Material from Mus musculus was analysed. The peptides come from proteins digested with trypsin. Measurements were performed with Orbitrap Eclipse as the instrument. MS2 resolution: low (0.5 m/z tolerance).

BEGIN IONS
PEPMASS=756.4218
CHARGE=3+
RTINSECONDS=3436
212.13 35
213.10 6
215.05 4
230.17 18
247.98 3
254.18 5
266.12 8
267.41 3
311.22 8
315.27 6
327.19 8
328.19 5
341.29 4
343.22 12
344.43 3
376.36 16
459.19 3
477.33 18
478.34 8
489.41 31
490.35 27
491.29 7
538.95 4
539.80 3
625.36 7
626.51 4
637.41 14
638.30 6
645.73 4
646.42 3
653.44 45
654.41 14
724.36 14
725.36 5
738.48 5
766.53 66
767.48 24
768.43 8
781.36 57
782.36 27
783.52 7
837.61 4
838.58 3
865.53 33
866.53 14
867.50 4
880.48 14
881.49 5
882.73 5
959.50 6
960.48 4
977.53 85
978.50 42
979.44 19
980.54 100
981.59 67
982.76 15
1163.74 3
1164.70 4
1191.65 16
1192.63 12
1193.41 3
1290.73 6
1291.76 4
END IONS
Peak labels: 315.27 (a1), 327.19 (b3²⁺), 343.22 (b1), 376.36 (y1), 477.33 (y2), 478.34 (y2 iso1), 489.41 (y7²⁺), 538.95 (y8²⁺), 625.36 (a3), 637.41 (y3), 638.30 (y3 iso1), 653.44 (b3), 654.41 (b3 iso1), 724.36 (y4), 725.36 (y4 iso1), 738.48 (a4), 766.53 (b4), 767.48 (b4 iso1), 781.36 (y5), 782.36 (y5 iso1), 865.53 (b5), 866.53 (b5 iso1), 880.48 (y6), 881.49 (y6 iso1), 959.50 (y7-H2O), 977.53 (y7), 978.50 (y7 iso1), 980.54 (b6), 981.59 (b6 iso1), 1191.65 (b8), 1192.63 (b8 iso1), 1290.73 (b9), 1291.76 (b9 iso1)
Best candidate: [TMT6plex]-LFYLVDPNVPVGSC[Carbamidomethyl]TK[TMT6plex] [99%]
Molecular formula: C99[13C]8H169N21[15N]2O28S | Theoretical neutral mass: 2266.2437 Da | Precursor error: -0.1 ppm | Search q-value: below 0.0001 | Source protein: Suppressor of tumorigenicity 14 protein homolog (St14, P56677) | Position in protein: 384-399 | Organism: Mus musculus | Precursor neutral mass: 2266.244 Da | Stretches of unproven order: F2-Y3, P7-N8